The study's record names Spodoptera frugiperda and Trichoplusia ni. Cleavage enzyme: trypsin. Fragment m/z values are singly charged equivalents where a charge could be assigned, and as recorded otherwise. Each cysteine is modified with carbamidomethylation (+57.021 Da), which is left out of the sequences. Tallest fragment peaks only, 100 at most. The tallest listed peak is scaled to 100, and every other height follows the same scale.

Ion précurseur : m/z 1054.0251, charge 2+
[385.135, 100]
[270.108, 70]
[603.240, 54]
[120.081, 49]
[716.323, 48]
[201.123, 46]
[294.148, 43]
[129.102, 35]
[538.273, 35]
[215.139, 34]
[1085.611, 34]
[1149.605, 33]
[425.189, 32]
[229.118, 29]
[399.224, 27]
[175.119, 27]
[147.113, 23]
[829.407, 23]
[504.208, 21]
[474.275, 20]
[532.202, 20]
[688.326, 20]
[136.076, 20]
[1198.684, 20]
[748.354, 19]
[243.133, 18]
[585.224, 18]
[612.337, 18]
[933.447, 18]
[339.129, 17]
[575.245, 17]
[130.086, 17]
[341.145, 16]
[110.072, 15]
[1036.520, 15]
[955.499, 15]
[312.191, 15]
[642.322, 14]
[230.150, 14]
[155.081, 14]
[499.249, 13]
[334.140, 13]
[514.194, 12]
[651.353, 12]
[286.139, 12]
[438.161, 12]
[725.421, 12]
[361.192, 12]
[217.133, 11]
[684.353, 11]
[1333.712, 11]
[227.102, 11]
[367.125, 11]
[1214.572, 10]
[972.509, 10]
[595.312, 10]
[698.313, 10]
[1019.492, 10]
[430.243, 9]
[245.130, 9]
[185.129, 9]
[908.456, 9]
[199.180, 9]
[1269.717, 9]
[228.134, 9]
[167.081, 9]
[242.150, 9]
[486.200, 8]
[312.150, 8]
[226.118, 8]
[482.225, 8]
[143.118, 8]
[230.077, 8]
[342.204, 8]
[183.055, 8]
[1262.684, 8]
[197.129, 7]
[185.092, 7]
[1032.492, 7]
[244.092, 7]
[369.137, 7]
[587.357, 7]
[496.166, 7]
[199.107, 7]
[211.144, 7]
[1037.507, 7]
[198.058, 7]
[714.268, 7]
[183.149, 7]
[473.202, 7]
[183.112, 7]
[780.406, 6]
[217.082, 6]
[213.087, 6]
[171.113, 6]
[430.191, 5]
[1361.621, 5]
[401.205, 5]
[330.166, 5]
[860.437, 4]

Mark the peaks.
147.113 is y1, 294.148 is y2, 425.189 is y3, 538.273 is y4, 651.353 is y5, 780.406 is y6, 908.456 is y7, 1036.520 is y8, 1149.605 is y9, 1262.684 is y10, 1333.712 is y11, 243.133 is b2, 129.102 is y1-H2O, 130.086 is y1-NH3, 230.150 is y2-CH4SO, 361.192 is y3-CH4SO, 474.275 is y4-CH4SO, 587.357 is y5-CH4SO, 972.509 is y8-CH4SO, 1019.492 is y8-NH3, 1085.611 is y9-CH4SO, 1198.684 is y10-CH4SO, 1269.717 is y11-CH4SO, 215.139 is a2, 312.191 is a3, 270.108 is PGD internal, 334.140 is DFA internal, 385.135 is PGDD internal, 499.249 is IQQE internal, 532.202 is PGDDF internal, 603.240 is PGDDFA internal, 120.081 is imm(F), 1037.507 is y8 M+1

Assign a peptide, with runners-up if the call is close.
LEPGDDFAIIQQEILMM[Oxidation]K [strong, 95%]

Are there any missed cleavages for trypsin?
It has none.

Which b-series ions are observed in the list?
b2.